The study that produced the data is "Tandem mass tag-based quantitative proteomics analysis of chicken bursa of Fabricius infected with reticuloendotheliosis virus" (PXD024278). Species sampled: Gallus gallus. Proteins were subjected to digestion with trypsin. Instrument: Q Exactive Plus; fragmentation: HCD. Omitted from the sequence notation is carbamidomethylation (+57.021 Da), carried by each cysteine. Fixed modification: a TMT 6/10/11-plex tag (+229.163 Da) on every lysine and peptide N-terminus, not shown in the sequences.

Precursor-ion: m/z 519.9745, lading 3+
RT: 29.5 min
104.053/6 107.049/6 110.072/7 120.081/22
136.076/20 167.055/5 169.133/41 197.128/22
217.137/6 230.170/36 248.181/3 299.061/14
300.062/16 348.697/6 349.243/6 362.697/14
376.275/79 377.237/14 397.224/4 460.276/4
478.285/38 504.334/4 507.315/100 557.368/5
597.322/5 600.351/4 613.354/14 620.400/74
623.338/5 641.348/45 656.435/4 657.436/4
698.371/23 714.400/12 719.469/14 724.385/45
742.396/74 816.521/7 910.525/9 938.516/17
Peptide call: FTYTPVIMK (99%)
Modifications: only the fixed ones | Theoretical neutral mass: 1556.9042 Da | Explained intensity: 85% | Bonds covered: 8 of 8 | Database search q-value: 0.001 | Protein: Nuclear factor of activated T cells 3 (NFATC3, A0A1D5P8S9) | Residues: 693-701 | Organism: Gallus gallus | Stretches of unproven order: none
Fragment ions:
507.315 y2
376.275 y1
742.396 b4
620.400 y3
724.385 b4-H2O
641.348 b3
169.133 PV-CO internal
478.285 b2
230.170 tag ion
197.128 PV internal
120.081 imm. F
136.076 imm. Y
938.516 b6
377.237 b1
613.354 a3
719.469 y4
714.400 a4
910.525 a6
816.521 y5
349.243 a1
104.053 imm. M
623.338 b3-H2O
460.276 b2-H2O